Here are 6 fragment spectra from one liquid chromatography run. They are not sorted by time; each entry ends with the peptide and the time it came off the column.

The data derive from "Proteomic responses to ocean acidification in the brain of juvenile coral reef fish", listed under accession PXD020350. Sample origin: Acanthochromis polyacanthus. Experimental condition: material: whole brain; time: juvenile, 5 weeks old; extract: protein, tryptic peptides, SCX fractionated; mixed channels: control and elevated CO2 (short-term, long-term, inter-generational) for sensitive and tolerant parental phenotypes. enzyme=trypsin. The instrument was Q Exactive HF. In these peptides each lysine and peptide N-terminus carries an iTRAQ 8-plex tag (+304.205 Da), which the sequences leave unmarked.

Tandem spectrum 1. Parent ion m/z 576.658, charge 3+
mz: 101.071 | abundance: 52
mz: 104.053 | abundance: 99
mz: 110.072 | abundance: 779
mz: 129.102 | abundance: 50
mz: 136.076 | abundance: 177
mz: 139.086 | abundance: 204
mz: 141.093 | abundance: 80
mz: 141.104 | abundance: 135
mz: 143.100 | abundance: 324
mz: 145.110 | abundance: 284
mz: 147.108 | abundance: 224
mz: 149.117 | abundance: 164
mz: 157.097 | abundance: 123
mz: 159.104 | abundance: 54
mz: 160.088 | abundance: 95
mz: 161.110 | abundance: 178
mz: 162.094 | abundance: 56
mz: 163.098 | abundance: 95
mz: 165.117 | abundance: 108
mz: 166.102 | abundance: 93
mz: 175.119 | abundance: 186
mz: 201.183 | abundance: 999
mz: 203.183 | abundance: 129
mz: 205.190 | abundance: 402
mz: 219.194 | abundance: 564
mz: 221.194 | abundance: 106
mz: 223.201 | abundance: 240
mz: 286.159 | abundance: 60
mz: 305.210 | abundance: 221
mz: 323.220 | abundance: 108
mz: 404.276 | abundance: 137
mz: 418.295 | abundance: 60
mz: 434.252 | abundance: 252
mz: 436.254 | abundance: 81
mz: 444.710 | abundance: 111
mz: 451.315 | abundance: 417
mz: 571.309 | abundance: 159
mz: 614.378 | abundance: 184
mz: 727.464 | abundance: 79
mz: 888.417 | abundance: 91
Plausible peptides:
1. EHMGEILYK - high, 99%
Assignments:
mz: 101.071 | abundance: 52 | label: unknown
mz: 104.053 | abundance: 99 | label: immonium M
mz: 110.072 | abundance: 779 | label: immonium H
mz: 129.102 | abundance: 50 | label: unknown
mz: 136.076 | abundance: 177 | label: immonium Y
mz: 139.086 | abundance: 204 | label: unknown
mz: 141.093 | abundance: 80 | label: unknown
mz: 141.104 | abundance: 135 | label: unknown
mz: 143.100 | abundance: 324 | label: unknown
mz: 145.110 | abundance: 284 | label: unknown
mz: 147.108 | abundance: 224 | label: unknown
mz: 149.117 | abundance: 164 | label: unknown
mz: 157.097 | abundance: 123 | label: unknown
mz: 159.104 | abundance: 54 | label: unknown
mz: 160.088 | abundance: 95 | label: unknown
mz: 161.110 | abundance: 178 | label: unknown
mz: 162.094 | abundance: 56 | label: unknown
mz: 163.098 | abundance: 95 | label: unknown
mz: 165.117 | abundance: 108 | label: unknown
mz: 166.102 | abundance: 93 | label: unknown
mz: 175.119 | abundance: 186 | label: unknown
mz: 201.183 | abundance: 999 | label: unknown
mz: 203.183 | abundance: 129 | label: unknown
mz: 205.190 | abundance: 402 | label: unknown
mz: 219.194 | abundance: 564 | label: unknown
mz: 221.194 | abundance: 106 | label: unknown
mz: 223.201 | abundance: 240 | label: unknown
mz: 286.159 | abundance: 60 | label: b2++
mz: 305.210 | abundance: 221 | label: tag ion
mz: 323.220 | abundance: 108 | label: unknown
mz: 404.276 | abundance: 137 | label: unknown
mz: 418.295 | abundance: 60 | label: unknown
mz: 434.252 | abundance: 252 | label: b1+
mz: 436.254 | abundance: 81 | label: unknown
mz: 444.710 | abundance: 111 | label: b5++
mz: 451.315 | abundance: 417 | label: y1+
mz: 571.309 | abundance: 159 | label: b2+
mz: 614.378 | abundance: 184 | label: y2+
mz: 727.464 | abundance: 79 | label: y3+
mz: 888.417 | abundance: 91 | label: b5+
RT: 18.9 min

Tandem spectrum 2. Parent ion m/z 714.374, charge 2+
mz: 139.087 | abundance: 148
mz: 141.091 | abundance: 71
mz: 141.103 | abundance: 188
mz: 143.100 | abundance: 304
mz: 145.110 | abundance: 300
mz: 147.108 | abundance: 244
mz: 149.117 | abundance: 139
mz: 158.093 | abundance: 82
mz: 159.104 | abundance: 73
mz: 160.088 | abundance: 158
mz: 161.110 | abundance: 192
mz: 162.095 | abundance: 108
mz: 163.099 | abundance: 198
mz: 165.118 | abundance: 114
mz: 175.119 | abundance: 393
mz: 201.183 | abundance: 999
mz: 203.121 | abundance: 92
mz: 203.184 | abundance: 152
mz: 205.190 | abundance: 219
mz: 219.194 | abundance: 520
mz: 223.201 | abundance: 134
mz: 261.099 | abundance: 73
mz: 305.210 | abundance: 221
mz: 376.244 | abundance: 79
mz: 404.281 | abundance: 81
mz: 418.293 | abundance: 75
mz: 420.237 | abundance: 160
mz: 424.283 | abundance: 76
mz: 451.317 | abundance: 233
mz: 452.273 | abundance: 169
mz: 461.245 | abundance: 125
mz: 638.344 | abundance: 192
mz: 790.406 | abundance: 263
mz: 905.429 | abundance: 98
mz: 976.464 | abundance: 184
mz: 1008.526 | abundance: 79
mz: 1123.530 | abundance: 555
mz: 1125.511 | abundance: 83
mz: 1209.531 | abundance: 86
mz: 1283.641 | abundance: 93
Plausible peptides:
1. FADLSEQASR - high, 99%
Assignments:
mz: 139.087 | abundance: 148 | label: unknown
mz: 141.091 | abundance: 71 | label: unknown
mz: 141.103 | abundance: 188 | label: unknown
mz: 143.100 | abundance: 304 | label: unknown
mz: 145.110 | abundance: 300 | label: unknown
mz: 147.108 | abundance: 244 | label: unknown
mz: 149.117 | abundance: 139 | label: unknown
mz: 158.093 | abundance: 82 | label: y1-NH3+
mz: 159.104 | abundance: 73 | label: unknown
mz: 160.088 | abundance: 158 | label: unknown
mz: 161.110 | abundance: 192 | label: unknown
mz: 162.095 | abundance: 108 | label: unknown
mz: 163.099 | abundance: 198 | label: unknown
mz: 165.118 | abundance: 114 | label: unknown
mz: 175.119 | abundance: 393 | label: y1+
mz: 201.183 | abundance: 999 | label: unknown
mz: 203.121 | abundance: 92 | label: unknown
mz: 203.184 | abundance: 152 | label: unknown
mz: 205.190 | abundance: 219 | label: unknown
mz: 219.194 | abundance: 520 | label: unknown
mz: 223.201 | abundance: 134 | label: unknown
mz: 261.099 | abundance: 73 | label: unknown
mz: 305.210 | abundance: 221 | label: tag ion
mz: 376.244 | abundance: 79 | label: unknown
mz: 404.281 | abundance: 81 | label: unknown
mz: 418.293 | abundance: 75 | label: unknown
mz: 420.237 | abundance: 160 | label: unknown
mz: 424.283 | abundance: 76 | label: a1+
mz: 451.317 | abundance: 233 | label: unknown
mz: 452.273 | abundance: 169 | label: b1+
mz: 461.245 | abundance: 125 | label: y4+
mz: 638.344 | abundance: 192 | label: b3+
mz: 790.406 | abundance: 263 | label: y7+
mz: 905.429 | abundance: 98 | label: y8+
mz: 976.464 | abundance: 184 | label: y9+
mz: 1008.526 | abundance: 79 | label: unknown
mz: 1123.530 | abundance: 555 | label: unknown
mz: 1125.511 | abundance: 83 | label: unknown
mz: 1209.531 | abundance: 86 | label: unknown
mz: 1283.641 | abundance: 93 | label: unknown
RT: 21.9 min

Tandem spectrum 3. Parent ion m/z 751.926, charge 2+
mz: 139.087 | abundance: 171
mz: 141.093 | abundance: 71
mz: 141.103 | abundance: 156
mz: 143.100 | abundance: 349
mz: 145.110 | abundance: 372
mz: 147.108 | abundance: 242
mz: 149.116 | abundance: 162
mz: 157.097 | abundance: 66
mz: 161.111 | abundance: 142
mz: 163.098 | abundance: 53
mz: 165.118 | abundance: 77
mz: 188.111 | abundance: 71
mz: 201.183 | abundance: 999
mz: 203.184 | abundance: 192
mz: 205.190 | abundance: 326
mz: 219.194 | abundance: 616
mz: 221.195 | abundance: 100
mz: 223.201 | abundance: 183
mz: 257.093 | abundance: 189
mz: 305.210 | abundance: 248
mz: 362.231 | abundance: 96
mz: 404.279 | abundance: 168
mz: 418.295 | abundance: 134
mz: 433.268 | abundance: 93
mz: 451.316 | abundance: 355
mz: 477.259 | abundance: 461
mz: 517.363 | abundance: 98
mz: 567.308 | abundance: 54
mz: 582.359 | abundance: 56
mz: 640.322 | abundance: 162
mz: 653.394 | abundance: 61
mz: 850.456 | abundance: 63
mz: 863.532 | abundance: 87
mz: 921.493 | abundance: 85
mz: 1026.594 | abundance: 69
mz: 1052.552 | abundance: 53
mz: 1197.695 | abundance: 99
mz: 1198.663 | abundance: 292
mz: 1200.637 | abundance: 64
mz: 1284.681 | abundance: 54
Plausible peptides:
1. GDYPLAMK - high, 99%
Assignments:
mz: 139.087 | abundance: 171 | label: unknown
mz: 141.093 | abundance: 71 | label: unknown
mz: 141.103 | abundance: 156 | label: unknown
mz: 143.100 | abundance: 349 | label: unknown
mz: 145.110 | abundance: 372 | label: unknown
mz: 147.108 | abundance: 242 | label: unknown
mz: 149.116 | abundance: 162 | label: unknown
mz: 157.097 | abundance: 66 | label: unknown
mz: 161.111 | abundance: 142 | label: unknown
mz: 163.098 | abundance: 53 | label: unknown
mz: 165.118 | abundance: 77 | label: unknown
mz: 188.111 | abundance: 71 | label: unknown
mz: 201.183 | abundance: 999 | label: unknown
mz: 203.184 | abundance: 192 | label: unknown
mz: 205.190 | abundance: 326 | label: unknown
mz: 219.194 | abundance: 616 | label: unknown
mz: 221.195 | abundance: 100 | label: unknown
mz: 223.201 | abundance: 183 | label: unknown
mz: 257.093 | abundance: 189 | label: unknown
mz: 305.210 | abundance: 248 | label: tag ion
mz: 362.231 | abundance: 96 | label: b1+
mz: 404.279 | abundance: 168 | label: unknown
mz: 418.295 | abundance: 134 | label: unknown
mz: 433.268 | abundance: 93 | label: unknown
mz: 451.316 | abundance: 355 | label: y1+
mz: 477.259 | abundance: 461 | label: b2+
mz: 517.363 | abundance: 98 | label: unknown
mz: 567.308 | abundance: 54 | label: unknown
mz: 582.359 | abundance: 56 | label: y2+
mz: 640.322 | abundance: 162 | label: b3+
mz: 653.394 | abundance: 61 | label: y3+
mz: 850.456 | abundance: 63 | label: b5+
mz: 863.532 | abundance: 87 | label: y5+
mz: 921.493 | abundance: 85 | label: b6+
mz: 1026.594 | abundance: 69 | label: y6+
mz: 1052.552 | abundance: 53 | label: unknown
mz: 1197.695 | abundance: 99 | label: unknown
mz: 1198.663 | abundance: 292 | label: unknown
mz: 1200.637 | abundance: 64 | label: unknown
mz: 1284.681 | abundance: 54 | label: unknown
RT: 21.3 min

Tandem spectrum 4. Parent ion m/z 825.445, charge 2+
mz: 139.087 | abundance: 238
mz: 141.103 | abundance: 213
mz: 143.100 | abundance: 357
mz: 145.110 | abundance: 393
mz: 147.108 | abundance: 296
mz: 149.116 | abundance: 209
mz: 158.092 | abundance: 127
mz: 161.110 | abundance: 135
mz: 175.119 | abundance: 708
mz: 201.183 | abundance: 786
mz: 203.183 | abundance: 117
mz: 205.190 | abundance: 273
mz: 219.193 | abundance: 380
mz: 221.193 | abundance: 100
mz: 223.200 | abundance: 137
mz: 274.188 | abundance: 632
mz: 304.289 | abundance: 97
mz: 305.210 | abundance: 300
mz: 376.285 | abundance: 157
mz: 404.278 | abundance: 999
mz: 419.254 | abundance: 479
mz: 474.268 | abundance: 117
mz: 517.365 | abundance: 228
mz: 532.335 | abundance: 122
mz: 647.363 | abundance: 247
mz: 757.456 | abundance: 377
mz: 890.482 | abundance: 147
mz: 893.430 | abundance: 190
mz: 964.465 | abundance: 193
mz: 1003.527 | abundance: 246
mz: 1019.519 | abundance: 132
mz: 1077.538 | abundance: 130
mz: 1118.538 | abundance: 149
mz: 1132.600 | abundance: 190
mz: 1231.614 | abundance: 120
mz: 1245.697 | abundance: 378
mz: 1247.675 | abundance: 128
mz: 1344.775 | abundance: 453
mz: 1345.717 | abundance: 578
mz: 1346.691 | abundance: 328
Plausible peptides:
1. NLDMDAIVAEVR - high, 99%
Assignments:
mz: 139.087 | abundance: 238 | label: unknown
mz: 141.103 | abundance: 213 | label: unknown
mz: 143.100 | abundance: 357 | label: unknown
mz: 145.110 | abundance: 393 | label: unknown
mz: 147.108 | abundance: 296 | label: unknown
mz: 149.116 | abundance: 209 | label: unknown
mz: 158.092 | abundance: 127 | label: y1-NH3+
mz: 161.110 | abundance: 135 | label: unknown
mz: 175.119 | abundance: 708 | label: y1+
mz: 201.183 | abundance: 786 | label: unknown
mz: 203.183 | abundance: 117 | label: unknown
mz: 205.190 | abundance: 273 | label: unknown
mz: 219.193 | abundance: 380 | label: unknown
mz: 221.193 | abundance: 100 | label: unknown
mz: 223.200 | abundance: 137 | label: unknown
mz: 274.188 | abundance: 632 | label: y2+
mz: 304.289 | abundance: 97 | label: unknown
mz: 305.210 | abundance: 300 | label: tag ion
mz: 376.285 | abundance: 157 | label: unknown
mz: 404.278 | abundance: 999 | label: unknown
mz: 419.254 | abundance: 479 | label: b1+
mz: 474.268 | abundance: 117 | label: y4+
mz: 517.365 | abundance: 228 | label: unknown
mz: 532.335 | abundance: 122 | label: b2+
mz: 647.363 | abundance: 247 | label: b3+
mz: 757.456 | abundance: 377 | label: y7+
mz: 890.482 | abundance: 147 | label: unknown
mz: 893.430 | abundance: 190 | label: b5+
mz: 964.465 | abundance: 193 | label: b6+
mz: 1003.527 | abundance: 246 | label: y9+
mz: 1019.519 | abundance: 132 | label: unknown
mz: 1077.538 | abundance: 130 | label: b7+
mz: 1118.538 | abundance: 149 | label: y10+
mz: 1132.600 | abundance: 190 | label: unknown
mz: 1231.614 | abundance: 120 | label: y11+
mz: 1245.697 | abundance: 378 | label: unknown
mz: 1247.675 | abundance: 128 | label: b9+
mz: 1344.775 | abundance: 453 | label: unknown
mz: 1345.717 | abundance: 578 | label: unknown
mz: 1346.691 | abundance: 328 | label: unknown
Further peaks fit a co-eluting peptide: VILENQIVNFR/2 at m/z 824.99, with b2+ 517.37, y7+ 890.48, y8+ 1019.52, y9+ 1132.60, y10+ 1245.70
RT: 32.2 min

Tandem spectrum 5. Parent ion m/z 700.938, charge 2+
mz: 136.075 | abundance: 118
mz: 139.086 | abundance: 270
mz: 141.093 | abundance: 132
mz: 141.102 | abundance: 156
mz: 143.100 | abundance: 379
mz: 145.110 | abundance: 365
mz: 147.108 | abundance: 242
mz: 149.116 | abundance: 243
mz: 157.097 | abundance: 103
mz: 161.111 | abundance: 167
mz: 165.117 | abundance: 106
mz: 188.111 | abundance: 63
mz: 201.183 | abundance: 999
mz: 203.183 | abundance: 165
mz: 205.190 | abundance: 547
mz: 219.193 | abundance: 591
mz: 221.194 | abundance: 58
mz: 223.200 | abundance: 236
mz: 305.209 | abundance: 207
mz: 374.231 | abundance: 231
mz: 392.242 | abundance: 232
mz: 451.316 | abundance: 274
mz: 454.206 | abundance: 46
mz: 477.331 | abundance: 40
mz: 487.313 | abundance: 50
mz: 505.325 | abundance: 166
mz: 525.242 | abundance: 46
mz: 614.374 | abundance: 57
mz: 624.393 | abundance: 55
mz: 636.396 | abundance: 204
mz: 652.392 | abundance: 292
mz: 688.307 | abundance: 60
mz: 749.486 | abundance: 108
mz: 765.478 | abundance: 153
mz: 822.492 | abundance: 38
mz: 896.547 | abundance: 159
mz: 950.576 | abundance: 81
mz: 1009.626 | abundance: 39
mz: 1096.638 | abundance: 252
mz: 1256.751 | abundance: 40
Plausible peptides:
1. SLFLGQK - high, 99%
Assignments:
mz: 136.075 | abundance: 118 | label: unknown
mz: 139.086 | abundance: 270 | label: unknown
mz: 141.093 | abundance: 132 | label: unknown
mz: 141.102 | abundance: 156 | label: unknown
mz: 143.100 | abundance: 379 | label: unknown
mz: 145.110 | abundance: 365 | label: unknown
mz: 147.108 | abundance: 242 | label: unknown
mz: 149.116 | abundance: 243 | label: unknown
mz: 157.097 | abundance: 103 | label: unknown
mz: 161.111 | abundance: 167 | label: unknown
mz: 165.117 | abundance: 106 | label: unknown
mz: 188.111 | abundance: 63 | label: unknown
mz: 201.183 | abundance: 999 | label: unknown
mz: 203.183 | abundance: 165 | label: unknown
mz: 205.190 | abundance: 547 | label: unknown
mz: 219.193 | abundance: 591 | label: unknown
mz: 221.194 | abundance: 58 | label: unknown
mz: 223.200 | abundance: 236 | label: unknown
mz: 305.209 | abundance: 207 | label: tag ion
mz: 374.231 | abundance: 231 | label: unknown
mz: 392.242 | abundance: 232 | label: b1+
mz: 451.316 | abundance: 274 | label: y1+
mz: 454.206 | abundance: 46 | label: unknown
mz: 477.331 | abundance: 40 | label: a2+
mz: 487.313 | abundance: 50 | label: b2-H2O+
mz: 505.325 | abundance: 166 | label: b2+
mz: 525.242 | abundance: 46 | label: unknown
mz: 614.374 | abundance: 57 | label: unknown
mz: 624.393 | abundance: 55 | label: a3+
mz: 636.396 | abundance: 204 | label: y3+
mz: 652.392 | abundance: 292 | label: b3+
mz: 688.307 | abundance: 60 | label: unknown
mz: 749.486 | abundance: 108 | label: y4+
mz: 765.478 | abundance: 153 | label: b4+
mz: 822.492 | abundance: 38 | label: b5+
mz: 896.547 | abundance: 159 | label: y5+
mz: 950.576 | abundance: 81 | label: unknown
mz: 1009.626 | abundance: 39 | label: y6+
mz: 1096.638 | abundance: 252 | label: unknown
mz: 1256.751 | abundance: 40 | label: unknown
RT: 23.1 min

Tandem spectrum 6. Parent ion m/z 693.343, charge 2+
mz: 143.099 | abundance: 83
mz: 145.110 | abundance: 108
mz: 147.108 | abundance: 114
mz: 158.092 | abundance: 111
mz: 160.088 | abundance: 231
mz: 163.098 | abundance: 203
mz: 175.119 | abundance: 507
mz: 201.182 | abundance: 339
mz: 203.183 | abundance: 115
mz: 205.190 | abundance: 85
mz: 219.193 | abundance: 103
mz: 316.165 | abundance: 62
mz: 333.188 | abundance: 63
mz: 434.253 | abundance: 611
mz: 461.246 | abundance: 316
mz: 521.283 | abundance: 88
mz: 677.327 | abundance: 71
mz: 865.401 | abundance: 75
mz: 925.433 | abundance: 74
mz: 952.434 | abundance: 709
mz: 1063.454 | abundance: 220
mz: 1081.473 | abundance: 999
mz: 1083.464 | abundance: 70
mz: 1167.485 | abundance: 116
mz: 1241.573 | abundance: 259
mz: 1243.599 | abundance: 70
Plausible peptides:
1. ESSTSEQSAR - high, 99%
Assignments:
mz: 143.099 | abundance: 83 | label: unknown
mz: 145.110 | abundance: 108 | label: unknown
mz: 147.108 | abundance: 114 | label: unknown
mz: 158.092 | abundance: 111 | label: y1-NH3+
mz: 160.088 | abundance: 231 | label: unknown
mz: 163.098 | abundance: 203 | label: unknown
mz: 175.119 | abundance: 507 | label: y1+
mz: 201.182 | abundance: 339 | label: unknown
mz: 203.183 | abundance: 115 | label: unknown
mz: 205.190 | abundance: 85 | label: unknown
mz: 219.193 | abundance: 103 | label: unknown
mz: 316.165 | abundance: 62 | label: y3-NH3+
mz: 333.188 | abundance: 63 | label: y3+
mz: 434.253 | abundance: 611 | label: b1+
mz: 461.246 | abundance: 316 | label: y4+
mz: 521.283 | abundance: 88 | label: b2+
mz: 677.327 | abundance: 71 | label: y6+
mz: 865.401 | abundance: 75 | label: y8+
mz: 925.433 | abundance: 74 | label: b6+
mz: 952.434 | abundance: 709 | label: y9+
mz: 1063.454 | abundance: 220 | label: unknown
mz: 1081.473 | abundance: 999 | label: unknown
mz: 1083.464 | abundance: 70 | label: unknown
mz: 1167.485 | abundance: 116 | label: unknown
mz: 1241.573 | abundance: 259 | label: unknown
mz: 1243.599 | abundance: 70 | label: unknown
RT: 5.2 min